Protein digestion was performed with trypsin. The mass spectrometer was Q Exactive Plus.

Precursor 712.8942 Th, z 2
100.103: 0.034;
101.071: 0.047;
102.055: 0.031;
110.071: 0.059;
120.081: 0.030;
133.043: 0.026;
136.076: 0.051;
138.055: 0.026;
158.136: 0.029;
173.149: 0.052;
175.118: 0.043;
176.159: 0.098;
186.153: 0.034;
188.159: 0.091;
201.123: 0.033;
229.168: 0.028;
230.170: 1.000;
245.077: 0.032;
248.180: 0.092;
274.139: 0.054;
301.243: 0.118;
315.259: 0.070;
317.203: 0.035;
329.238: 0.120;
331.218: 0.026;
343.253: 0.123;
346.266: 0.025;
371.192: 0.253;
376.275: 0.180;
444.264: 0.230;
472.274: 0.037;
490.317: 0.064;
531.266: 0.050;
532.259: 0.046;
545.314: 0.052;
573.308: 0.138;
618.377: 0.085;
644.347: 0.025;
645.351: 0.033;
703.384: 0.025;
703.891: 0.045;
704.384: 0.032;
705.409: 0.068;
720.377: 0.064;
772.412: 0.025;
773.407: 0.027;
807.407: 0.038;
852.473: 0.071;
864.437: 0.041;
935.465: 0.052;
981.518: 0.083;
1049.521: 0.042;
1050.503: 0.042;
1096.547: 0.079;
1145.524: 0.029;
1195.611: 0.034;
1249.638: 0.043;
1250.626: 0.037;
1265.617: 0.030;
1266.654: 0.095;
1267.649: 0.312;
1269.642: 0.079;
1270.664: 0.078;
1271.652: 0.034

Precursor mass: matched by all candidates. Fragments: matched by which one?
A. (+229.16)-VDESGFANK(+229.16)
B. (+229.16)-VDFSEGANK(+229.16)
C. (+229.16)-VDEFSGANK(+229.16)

C, namely (+229.16)-VDEFSGANK(+229.16). b and y ions with a match: 11 for A, 11 for B and 15 for C.

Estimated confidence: near certain
Labelled peaks: 230.170 [cleaved tag], 444.264 [b2], 376.275 [y1], 573.308 [b3], 329.238 [b1], 301.243 [a1], 618.377 [y4], 981.518 [y7], 1096.547 [y8], 852.473 [y6], 705.409 [y5], 490.317 [y2], 720.377 [b4], 545.314 [a3], 935.465 [b7], 703.891 [precursor-H2O²⁺], 1049.521 [b8], 864.437 [b6], 807.407 [b5], 704.384 [precursor-NH3²⁺], 102.055 [Imm-E], 120.081 [Imm-F]